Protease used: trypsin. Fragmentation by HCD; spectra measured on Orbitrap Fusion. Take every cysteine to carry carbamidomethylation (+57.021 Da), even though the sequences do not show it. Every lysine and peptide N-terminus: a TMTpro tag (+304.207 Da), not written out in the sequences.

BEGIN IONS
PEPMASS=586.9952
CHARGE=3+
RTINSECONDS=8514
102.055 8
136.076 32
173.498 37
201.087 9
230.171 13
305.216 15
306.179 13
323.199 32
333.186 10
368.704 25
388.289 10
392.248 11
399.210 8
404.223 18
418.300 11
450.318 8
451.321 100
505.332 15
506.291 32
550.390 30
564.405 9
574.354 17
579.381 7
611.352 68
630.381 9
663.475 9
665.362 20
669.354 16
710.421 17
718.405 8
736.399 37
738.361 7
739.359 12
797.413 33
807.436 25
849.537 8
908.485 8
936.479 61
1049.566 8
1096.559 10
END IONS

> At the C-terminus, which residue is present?
K, lysine.

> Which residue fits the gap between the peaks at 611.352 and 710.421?
Here the gap is 99.069, a match for valine (V) with its residue mass of 99.068.

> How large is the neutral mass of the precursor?
A neutral mass of 1757.964 Da follows from (m/z − 1.00728) × 3.

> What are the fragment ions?
451.321 -> y1, 611.352 -> y2, 936.479 -> b6, 736.399 -> b4, 807.436 -> b5, 665.362 -> b3, 710.421 -> y3, 305.216 -> tag ion, 505.332 -> b2, 306.179 -> y2 2+, 392.248 -> b1, 201.087 -> int AE, 1049.566 -> b7, 102.055 -> imm E, 908.485 -> a6

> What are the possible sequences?
1. SLCAAELVCK, probability 99%

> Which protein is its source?
F-box/WD repeat-containing protein 1A (Btrc, Q3ULA2), residues 204 to 213; the same sequence is also encoded elsewhere (other genes: 1).